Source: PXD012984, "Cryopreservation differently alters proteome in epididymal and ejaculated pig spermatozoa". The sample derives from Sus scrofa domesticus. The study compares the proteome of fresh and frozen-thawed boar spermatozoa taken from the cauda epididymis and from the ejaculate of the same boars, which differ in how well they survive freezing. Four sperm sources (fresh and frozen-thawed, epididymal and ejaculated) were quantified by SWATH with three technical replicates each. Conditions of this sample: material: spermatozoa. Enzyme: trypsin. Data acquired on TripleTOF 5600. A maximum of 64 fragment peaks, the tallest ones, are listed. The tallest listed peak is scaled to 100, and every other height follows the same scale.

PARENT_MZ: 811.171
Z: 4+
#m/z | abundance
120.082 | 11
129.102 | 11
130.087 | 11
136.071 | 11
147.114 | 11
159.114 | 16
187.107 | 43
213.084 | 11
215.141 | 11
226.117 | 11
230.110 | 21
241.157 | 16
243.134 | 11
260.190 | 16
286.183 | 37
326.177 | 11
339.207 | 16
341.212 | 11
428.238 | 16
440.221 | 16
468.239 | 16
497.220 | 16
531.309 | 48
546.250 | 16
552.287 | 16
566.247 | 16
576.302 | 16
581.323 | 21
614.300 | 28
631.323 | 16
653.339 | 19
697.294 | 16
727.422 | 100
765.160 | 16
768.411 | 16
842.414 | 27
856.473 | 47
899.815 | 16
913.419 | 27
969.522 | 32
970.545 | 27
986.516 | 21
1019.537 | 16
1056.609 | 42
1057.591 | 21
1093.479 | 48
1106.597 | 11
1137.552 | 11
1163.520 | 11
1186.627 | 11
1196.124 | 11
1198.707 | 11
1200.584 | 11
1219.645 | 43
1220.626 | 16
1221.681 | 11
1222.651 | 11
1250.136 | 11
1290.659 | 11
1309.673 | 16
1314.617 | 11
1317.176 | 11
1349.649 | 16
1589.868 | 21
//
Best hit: SVVLM[Oxidation]SHLGRPDGVAM[Oxidation]PDKYSLEPVAAELK
ID confidence: 0.90
Modified residues: oxidation on M5 and oxidation on M16
Matched intensity: 34%
Backbone bonds with an ion: 8 of 29
Source protein: Phosphoglycerate kinase 2 (PGK2, Q6RI85)
Identified fragments:
129.102 → y1-H2O
130.087 → y1-NH3
147.114 → y1
159.114 → a2
187.107 → b2
468.239 → internal PVAAE
531.309 → y5
581.323 → internal PVAAEL
727.422 → y7
768.411 → b15++
856.473 → y8
1056.609 → y10
1219.645 → y11
1290.659 → b12-H2O